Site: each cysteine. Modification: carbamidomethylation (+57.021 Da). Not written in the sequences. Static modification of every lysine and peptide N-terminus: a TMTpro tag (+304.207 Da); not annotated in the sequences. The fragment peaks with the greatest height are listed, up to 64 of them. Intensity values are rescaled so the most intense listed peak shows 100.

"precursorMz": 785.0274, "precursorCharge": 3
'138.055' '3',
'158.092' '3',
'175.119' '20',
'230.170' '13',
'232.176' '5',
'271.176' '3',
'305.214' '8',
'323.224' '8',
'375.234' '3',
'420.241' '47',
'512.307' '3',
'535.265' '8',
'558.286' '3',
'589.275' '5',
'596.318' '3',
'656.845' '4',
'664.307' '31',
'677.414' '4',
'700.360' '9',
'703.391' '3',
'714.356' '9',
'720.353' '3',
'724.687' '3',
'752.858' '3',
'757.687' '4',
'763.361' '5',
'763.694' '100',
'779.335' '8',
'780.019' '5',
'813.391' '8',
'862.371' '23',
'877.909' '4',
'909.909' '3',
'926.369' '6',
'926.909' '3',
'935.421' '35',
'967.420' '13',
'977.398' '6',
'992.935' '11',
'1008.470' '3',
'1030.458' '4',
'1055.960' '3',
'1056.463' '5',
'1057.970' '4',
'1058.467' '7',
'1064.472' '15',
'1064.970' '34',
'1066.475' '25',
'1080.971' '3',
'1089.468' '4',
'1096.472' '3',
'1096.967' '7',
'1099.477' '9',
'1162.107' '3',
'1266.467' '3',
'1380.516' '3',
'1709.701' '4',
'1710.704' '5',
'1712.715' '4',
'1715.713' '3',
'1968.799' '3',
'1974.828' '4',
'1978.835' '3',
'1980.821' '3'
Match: DGKNCEDM[Oxidation]DECSIR
Confidence in the match: confident, 99%
Molecular formula: C80[13C]14H155N23[15N]4O36S3
Theoretical neutral mass: 2352.0641 Da
Intensity explained: 57%
Bond coverage: 9 of 13
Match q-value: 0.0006
Protein's organism: Homo sapiens
Peak identities:
* 175.119 = y1
* 375.234 = y3
* 535.265 = y4
* 664.307 = y5
* 779.335 = y6
* 926.369 = y7
* 967.420 = y13(2+)
* 420.241 = b1
* 512.307 = b4(2+)
* 656.845 = b6(2+)
* 714.356 = b7(2+)
* 909.909 = b10(2+)
* 1978.835 = b11
* 158.092 = y1-17
* 271.176 = y2-17
* 862.371 = y7-64
* 977.398 = y8-64
* 1266.467 = y10-64
* 1380.516 = y11-64
* 935.421 = y13-64(2+)
* 1080.971 = b13-18(2+)
* 763.694 = p-64(3+)
* 305.214 = whole tag

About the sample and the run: The specimen is from Homo sapiens. The protease used was trypsin. Fragmentation: HCD; instrument: Orbitrap Exploris 480.